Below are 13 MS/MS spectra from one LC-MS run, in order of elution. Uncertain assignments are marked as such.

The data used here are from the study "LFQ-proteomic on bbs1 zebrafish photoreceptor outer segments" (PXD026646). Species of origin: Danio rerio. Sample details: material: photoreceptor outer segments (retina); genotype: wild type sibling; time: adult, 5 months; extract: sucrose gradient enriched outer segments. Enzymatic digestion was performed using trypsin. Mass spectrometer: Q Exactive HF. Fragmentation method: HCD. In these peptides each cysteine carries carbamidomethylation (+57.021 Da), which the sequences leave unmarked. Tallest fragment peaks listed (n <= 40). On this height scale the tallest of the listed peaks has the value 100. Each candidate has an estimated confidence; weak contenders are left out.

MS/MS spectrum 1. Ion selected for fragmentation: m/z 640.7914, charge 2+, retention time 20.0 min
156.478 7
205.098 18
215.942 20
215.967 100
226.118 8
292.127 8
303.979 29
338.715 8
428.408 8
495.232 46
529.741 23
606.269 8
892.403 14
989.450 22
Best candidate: FGSPSAQEDSQK [90%]
PTMs: none; Formula: C53H81N15O22; Source protein: Guanine nucleotide-binding protein G(T) subunit alpha-2 isoform X1 (gnat2, A0AC58G638); Taxon: Danio rerio
Fragment ions: y5 (606.269), y8 (892.403), y9 (989.450), y9++ (495.232), b2 (205.098), b3 (292.127), y10-H2O++ (529.741)

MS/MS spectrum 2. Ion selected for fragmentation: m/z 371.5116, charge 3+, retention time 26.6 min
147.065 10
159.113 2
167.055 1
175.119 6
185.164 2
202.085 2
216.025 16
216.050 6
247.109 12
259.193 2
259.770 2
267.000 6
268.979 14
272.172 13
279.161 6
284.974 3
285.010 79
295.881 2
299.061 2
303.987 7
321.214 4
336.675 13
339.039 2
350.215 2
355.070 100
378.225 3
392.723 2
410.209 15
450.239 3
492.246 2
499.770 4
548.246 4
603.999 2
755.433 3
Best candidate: EYFDREPR at M+1 [90%]
PTMs: none; Formula: C49H70N14O16; Source protein: Rod cGMP-specific 3',5'-cyclic phosphodiesterase subunit beta isoform X1 (pde6b, A0AC58IAR7); Taxon: Danio rerio
Fragment ions: y1 (175.119), y2 (272.172), y4++ (279.161), y5++ (336.675), y6++ (410.209)

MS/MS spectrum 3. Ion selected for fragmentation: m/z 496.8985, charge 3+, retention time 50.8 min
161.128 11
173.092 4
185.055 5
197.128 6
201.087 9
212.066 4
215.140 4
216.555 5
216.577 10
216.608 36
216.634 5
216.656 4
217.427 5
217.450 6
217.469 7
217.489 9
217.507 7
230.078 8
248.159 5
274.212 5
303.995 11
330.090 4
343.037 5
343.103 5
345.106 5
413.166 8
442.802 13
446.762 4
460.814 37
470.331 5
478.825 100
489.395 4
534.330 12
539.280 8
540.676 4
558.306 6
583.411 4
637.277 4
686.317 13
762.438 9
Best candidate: EIAEEMVM[+15.9949]YQTK at M+1 [50%]
Fragment ions: y2 (248.159), y4 (539.280), y5 (686.317), a2 (215.140)

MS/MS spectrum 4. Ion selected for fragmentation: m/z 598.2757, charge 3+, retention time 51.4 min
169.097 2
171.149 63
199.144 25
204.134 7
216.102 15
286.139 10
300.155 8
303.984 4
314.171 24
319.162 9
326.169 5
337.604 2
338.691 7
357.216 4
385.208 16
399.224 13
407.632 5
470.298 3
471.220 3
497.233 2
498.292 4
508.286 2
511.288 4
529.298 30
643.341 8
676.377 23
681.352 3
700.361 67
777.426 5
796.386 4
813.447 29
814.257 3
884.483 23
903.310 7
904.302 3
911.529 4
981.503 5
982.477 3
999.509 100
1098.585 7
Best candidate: HN[+0.9840]NCM[+15.9949]ASALTPAIYGR [40%]; HNN[+0.9840]CM[+15.9949]ASALTPAIYGR [30%]
Fragment ions under the best match: y4 (508.286), y6 (676.377), y6++ (338.691), y7 (777.426), b5++ (337.604), b8 (903.310), b7-H2O (814.257), b7-H2O++ (407.632)

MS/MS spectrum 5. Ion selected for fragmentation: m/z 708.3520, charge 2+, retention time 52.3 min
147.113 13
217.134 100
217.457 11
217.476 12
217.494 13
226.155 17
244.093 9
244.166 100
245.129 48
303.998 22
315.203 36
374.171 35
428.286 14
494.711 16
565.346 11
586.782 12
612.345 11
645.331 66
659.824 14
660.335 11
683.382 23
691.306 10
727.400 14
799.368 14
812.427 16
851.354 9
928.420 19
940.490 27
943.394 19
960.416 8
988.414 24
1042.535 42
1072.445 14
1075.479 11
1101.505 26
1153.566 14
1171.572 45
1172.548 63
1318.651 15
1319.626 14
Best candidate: PFEGEQYHIAPK [99%]
PTMs: none; Formula: C66H94N16O19; Source protein: Opsin-1, short-wave-sensitive 1 (opn1sw1, Q9W6A9); Taxon: Danio rerio
Fragment ions: y1 (147.113), y2 (244.166), y3 (315.203), y4 (428.286), y5 (565.346), y9 (1042.535), y10 (1171.572), y11 (1318.651), y11++ (659.824), b2 (245.129), b3 (374.171), b7 (851.354), b8 (988.414), b8++ (494.711), b9 (1101.505), b10 (1172.548), y2-H2O (226.155), y10-H2O (1153.566), a2 (217.134), a8 (960.416)

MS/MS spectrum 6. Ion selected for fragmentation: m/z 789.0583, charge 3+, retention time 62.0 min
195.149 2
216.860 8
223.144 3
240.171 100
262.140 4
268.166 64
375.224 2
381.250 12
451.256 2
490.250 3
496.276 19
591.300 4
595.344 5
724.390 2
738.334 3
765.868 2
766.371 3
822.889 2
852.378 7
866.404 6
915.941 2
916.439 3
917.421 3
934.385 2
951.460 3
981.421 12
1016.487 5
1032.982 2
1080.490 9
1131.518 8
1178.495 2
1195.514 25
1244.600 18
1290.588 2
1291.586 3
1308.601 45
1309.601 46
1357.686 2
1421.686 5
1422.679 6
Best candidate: LSVYAVSGTAGNVEHGDQYQLR at M+1 [90%]
PTMs: none; Formula: C102H158N30O35; Source protein: Protein PTHB1 isoform X1 (bbs9, A0A8M3AT49); Taxon: Danio rerio
Fragment ions: y8 (1016.487), y10 (1244.600), y15++ (822.889), y16++ (866.404), y17++ (915.941), y18++ (951.460), y19++ (1032.982), y17++ M+1 (916.439)

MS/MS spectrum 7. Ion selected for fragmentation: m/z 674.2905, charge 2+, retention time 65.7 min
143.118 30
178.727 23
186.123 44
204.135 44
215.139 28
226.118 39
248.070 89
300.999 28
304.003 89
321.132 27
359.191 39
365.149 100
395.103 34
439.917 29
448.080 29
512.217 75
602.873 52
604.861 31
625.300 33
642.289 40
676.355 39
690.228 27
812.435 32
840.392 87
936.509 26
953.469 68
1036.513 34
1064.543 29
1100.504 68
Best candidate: none found

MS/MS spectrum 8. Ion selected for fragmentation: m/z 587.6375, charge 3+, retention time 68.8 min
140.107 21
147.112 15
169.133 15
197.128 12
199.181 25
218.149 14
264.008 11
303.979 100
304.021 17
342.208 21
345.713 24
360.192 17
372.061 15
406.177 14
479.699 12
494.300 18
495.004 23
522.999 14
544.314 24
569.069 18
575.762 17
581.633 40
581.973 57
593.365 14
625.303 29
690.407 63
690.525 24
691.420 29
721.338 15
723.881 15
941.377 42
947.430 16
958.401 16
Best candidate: QWNREDELPVYLAK [99%]
PTMs: none; Formula: C80H121N21O24; Source protein: Dihydropyrimidinase-related protein 1 (crmp1, A0A8M2B701); Taxon: Danio rerio
Fragment ions: y1 (147.112), y2 (218.149), y4 (494.300), y5 (593.365), y6 (690.407), y6++ (345.713), y12++ (723.881), b7 (958.401), b7++ (479.699), b6-H2O++ (406.177), b7-NH3 (941.377), b9-H2O++ (575.762), b10-H2O++ (625.303), prec-H2O+++ (581.633), int PV-CO (169.133), int PV (197.128), int PVY (360.192), int PVYLA (544.314)

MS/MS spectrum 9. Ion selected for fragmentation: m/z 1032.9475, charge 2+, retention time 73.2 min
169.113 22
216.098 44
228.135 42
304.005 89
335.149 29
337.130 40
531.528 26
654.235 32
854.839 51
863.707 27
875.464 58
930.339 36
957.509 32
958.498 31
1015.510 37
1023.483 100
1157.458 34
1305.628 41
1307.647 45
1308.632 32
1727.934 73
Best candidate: SQQSALEYNIFEGM[+15.9949]DCR at M+1 [80%]
Fragment ions: y2 (335.149), y5 (654.235), y7 (930.339), y9 (1157.458), b2 (216.098)

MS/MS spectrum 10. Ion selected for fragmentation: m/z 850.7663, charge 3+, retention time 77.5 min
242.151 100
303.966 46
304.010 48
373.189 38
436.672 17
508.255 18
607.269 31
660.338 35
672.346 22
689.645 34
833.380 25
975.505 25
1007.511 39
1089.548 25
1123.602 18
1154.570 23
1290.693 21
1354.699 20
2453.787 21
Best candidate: IQMYPFEGTKPPNTPM[+15.9949]QEALLK at M+1 [60%]
Fragment ions: y12 (1354.699), y18++ (1007.511), y20++ (1154.570), b2 (242.151), b3 (373.189), y12-CH4SO (1290.693), int PFEGTK (660.338)

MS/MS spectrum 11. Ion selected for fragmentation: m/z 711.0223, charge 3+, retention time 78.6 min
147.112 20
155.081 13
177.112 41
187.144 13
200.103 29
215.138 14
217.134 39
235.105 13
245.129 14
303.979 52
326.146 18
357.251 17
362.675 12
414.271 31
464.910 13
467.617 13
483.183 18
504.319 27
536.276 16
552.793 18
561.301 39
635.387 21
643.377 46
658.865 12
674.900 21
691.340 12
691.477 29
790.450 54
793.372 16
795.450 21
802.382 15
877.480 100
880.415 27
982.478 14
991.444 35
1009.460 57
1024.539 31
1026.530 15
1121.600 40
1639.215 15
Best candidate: GAALDVHESEPFSFTQGPLK at M+1 [99%]
PTMs: none; Formula: C96H144N24O31
Fragment ions: y1 (147.112), y3 (357.251), y4 (414.271), y6 (643.377), y7 (790.450), y8 (877.480), y9 (1024.539), y10 (1121.600), y10++ (561.301), y14++ (802.382), b3 (200.103), b8 (793.372), b9 (880.415), b10 (1009.460), y10-NH3++ (552.793), b10-H2O (991.444), int GP (155.081), int PF-CO (217.134), int FS (235.105), int PF (245.129), int HESE (483.183)

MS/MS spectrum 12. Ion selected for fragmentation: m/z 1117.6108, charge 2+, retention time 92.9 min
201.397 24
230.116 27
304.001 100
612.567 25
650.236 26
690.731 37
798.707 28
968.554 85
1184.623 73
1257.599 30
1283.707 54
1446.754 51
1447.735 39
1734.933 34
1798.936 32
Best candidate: ALLTTSSLYVSEPILQSASPR at M+1 [60%]
Fragment ions: y9 (968.554), y11 (1184.623), y12 (1283.707), y13 (1446.754)

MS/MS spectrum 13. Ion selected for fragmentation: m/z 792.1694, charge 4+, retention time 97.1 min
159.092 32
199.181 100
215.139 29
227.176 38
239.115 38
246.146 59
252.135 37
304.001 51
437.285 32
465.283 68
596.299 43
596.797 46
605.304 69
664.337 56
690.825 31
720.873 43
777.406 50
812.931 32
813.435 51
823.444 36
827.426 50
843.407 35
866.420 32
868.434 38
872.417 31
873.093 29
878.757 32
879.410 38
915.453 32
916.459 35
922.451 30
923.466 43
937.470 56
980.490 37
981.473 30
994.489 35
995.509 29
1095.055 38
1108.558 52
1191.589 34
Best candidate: ILHTAWHPQENIIAVATTNNLYIFQEK at M+1 [90%]
PTMs: none; Formula: C146H222N38O41; Source protein: Serine/threonine-protein phosphatase 2A 55 kDa regulatory subunit B (ppp2r2ab, Q6PGU9); Taxon: Danio rerio
Fragment ions: y6 (827.426), b2 (227.176), b4 (465.283), b11++ (664.337), b12++ (720.873), b13++ (777.406), b14++ (812.931), a2 (199.181), a4 (437.285), imm. W (159.092), b14++ M+1 (813.435)